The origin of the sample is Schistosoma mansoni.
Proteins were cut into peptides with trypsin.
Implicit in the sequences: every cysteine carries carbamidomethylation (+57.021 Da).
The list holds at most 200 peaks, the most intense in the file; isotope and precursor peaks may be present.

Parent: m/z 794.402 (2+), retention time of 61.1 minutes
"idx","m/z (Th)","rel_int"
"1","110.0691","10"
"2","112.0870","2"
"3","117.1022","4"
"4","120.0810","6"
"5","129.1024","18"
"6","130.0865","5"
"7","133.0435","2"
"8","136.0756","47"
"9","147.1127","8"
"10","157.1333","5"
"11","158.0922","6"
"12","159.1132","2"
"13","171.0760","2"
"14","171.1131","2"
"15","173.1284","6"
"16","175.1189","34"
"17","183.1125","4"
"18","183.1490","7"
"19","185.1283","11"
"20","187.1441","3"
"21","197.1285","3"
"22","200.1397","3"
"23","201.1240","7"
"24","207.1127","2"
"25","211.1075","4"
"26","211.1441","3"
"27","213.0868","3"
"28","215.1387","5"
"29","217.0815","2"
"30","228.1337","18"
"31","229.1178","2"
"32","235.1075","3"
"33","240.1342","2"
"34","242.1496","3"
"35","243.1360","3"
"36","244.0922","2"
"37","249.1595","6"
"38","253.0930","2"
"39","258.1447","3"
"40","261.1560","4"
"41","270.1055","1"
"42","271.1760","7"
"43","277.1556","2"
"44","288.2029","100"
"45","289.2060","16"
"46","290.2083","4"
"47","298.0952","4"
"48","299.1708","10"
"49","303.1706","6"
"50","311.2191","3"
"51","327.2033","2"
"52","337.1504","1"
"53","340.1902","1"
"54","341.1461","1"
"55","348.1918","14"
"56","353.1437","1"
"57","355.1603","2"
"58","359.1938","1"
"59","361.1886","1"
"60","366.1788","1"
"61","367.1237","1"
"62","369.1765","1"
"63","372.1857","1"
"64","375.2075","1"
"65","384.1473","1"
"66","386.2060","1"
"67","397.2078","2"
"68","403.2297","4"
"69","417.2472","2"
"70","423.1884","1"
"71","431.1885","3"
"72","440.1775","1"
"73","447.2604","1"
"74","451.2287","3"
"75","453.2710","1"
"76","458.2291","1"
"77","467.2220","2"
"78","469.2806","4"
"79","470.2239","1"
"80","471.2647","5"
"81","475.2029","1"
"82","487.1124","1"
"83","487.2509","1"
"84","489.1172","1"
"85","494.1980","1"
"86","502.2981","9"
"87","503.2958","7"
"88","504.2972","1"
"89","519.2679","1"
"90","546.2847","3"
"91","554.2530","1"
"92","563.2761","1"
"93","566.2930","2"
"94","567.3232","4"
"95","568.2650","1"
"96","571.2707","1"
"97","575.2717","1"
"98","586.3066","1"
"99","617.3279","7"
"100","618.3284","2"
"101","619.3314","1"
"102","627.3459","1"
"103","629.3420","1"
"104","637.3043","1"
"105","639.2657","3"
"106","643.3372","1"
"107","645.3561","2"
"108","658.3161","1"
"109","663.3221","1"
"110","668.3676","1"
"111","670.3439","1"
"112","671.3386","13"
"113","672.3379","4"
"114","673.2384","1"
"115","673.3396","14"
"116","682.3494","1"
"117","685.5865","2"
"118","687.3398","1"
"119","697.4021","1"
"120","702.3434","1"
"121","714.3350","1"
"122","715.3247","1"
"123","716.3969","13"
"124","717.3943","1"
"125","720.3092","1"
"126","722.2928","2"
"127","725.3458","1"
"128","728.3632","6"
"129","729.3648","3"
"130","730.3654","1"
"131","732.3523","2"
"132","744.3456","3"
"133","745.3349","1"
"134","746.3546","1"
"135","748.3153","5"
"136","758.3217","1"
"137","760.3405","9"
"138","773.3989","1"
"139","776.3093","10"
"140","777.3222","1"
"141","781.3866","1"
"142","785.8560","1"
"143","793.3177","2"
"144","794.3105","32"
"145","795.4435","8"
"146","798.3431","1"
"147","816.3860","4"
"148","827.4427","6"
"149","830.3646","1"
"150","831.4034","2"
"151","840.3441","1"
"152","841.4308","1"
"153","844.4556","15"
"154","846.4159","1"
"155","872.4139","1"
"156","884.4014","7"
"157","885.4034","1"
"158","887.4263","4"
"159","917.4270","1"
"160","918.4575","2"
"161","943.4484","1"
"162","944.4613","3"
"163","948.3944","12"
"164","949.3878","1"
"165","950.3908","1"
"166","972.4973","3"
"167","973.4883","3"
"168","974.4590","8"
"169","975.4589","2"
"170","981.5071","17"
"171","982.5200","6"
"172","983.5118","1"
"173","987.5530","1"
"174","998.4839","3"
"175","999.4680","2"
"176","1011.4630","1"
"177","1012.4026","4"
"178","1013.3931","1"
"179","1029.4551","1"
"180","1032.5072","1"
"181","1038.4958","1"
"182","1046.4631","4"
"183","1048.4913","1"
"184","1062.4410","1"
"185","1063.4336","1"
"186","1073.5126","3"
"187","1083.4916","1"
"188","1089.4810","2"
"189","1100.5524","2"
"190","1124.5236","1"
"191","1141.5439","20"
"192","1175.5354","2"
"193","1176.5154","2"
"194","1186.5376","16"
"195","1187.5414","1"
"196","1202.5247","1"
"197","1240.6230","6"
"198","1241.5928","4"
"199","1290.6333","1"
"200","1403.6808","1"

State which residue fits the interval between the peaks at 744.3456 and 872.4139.
Difference 128.0683, in line with glutamine (Q) (residue mass 128.0586).

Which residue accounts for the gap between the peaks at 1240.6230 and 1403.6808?
Spacing 163.0578 -> tyrosine (Y), residue mass 163.0633.

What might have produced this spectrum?
LAYVCHQAVEEIR
P(correct): 99%
Lower-ranked matches: n/a

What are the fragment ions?
288.2029 y_2, 136.0756 imm. Y, 175.1189 y_1, 1141.5439 y_9, 981.5071 y_8, 289.2060 y_2 isotope, 844.4556 y_7, 348.1918 b_3, 716.3969 y_6, 185.1283 b_2, 110.0691 imm. H, 299.1708 internal QAV, 201.1240 internal VE-CO, 271.1760 y_2-NH3, 1240.6230 y_10, 158.0922 y_1-NH3, 157.1333 a_2, 215.1387 internal EI-CO, 211.1075 internal VE-H2O, 298.0952 internal CH, 290.2083 y_2 2nd isotope, 235.1075 internal AY, 243.1360 internal EI, 744.3456 b_6, 546.2847 y_4, 133.0435 imm. C(cam), 207.1127 internal AY-CO, 112.0870 imm. R-NH3, 229.1178 internal VE, 645.3561 y_5, 171.1131 internal AV, 417.2472 y_3, 1124.5236 y_9-NH3, 872.4139 b_7, 571.2707 y_9^2+, 1403.6808 y_11, 702.3434 y_11^2+, 717.3943 y_6 isotope, 943.4484 b_8, 447.2604 b_4, 627.3459 y_5-H2O

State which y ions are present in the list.
y1, y2, y3, y4, y5, y6, y7, y8, y9, y10 and y11.

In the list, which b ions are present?
b2, b3, b4, b6, b7 and b8.

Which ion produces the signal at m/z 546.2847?
m/z 546.2847 corresponds to y_4, i.e. the last 4 residues (EEIR), charge 1+.

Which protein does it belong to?
glutamine--tRNA ligase (A0A5K4FFE7), residues 139 to 151; the same sequence is also encoded elsewhere (other genes: 1).